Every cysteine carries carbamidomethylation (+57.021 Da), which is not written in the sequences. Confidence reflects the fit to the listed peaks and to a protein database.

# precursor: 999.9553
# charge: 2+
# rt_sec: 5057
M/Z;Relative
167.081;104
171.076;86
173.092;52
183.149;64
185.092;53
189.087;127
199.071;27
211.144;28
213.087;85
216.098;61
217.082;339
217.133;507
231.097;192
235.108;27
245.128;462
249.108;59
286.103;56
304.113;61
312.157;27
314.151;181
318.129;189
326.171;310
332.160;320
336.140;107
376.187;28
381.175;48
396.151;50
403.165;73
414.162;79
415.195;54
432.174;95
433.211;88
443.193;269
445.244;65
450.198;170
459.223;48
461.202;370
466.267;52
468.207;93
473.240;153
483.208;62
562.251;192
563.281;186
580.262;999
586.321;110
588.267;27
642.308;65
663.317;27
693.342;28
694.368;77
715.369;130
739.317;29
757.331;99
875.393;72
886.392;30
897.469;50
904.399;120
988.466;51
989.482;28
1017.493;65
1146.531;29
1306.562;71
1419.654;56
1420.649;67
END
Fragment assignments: 249.11: y2, 336.14: y3, 483.21: y4, 580.26: y5, 693.34: y6, 216.10: b3, 432.17: b5, 642.31: b7, 757.33: b8, 904.40: b9, 1017.49: b10, 1146.53: b11, 1306.56: b12, 1419.65: b13, 231.10: y2-18, 318.13: y3-18, 562.25: y5-18, 414.16: b5-18, 886.39: b9-18, 286.10: internal STD-18, 304.11: internal STD, 314.15: internal PFS-18, 326.17: internal DPL, 332.16: internal PFS, 376.19: internal LDF, 403.17: internal IEC, 445.24: internal IPFS, 461.20: internal PFSE, 473.24: internal PLDF, 586.32: internal PLDFI, 715.37: internal PLDFIE, 1420.65: b13 M+1
Candidate: GASTDPLDFIECIPFSET
Confidence: almost certain, 99%
Chemical formula: C88H131N19O32S; Theoretical neutral mass: 1997.8928 Da; Mass error: +1.6 ppm; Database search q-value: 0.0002; From protein: Soluble lytic murein transglycosylase SdpA (sdpA, A0A0H3C7P1); Residues: 630-647; Species: Caulobacter vibrioides; Observed mass: 1997.896 Da; Termini: one end was not made by the enzyme

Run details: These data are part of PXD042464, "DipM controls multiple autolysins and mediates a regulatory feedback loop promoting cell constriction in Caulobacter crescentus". organism=Caulobacter vibrioides. Conditions of this sample: strain: NA1000 derivative; material: cells; extract: anti-FLAG co-immunoprecipitation after formaldehyde crosslinking. Protease for the digest: trypsin. Instrument = Q Exactive Plus; fragmentation = HCD.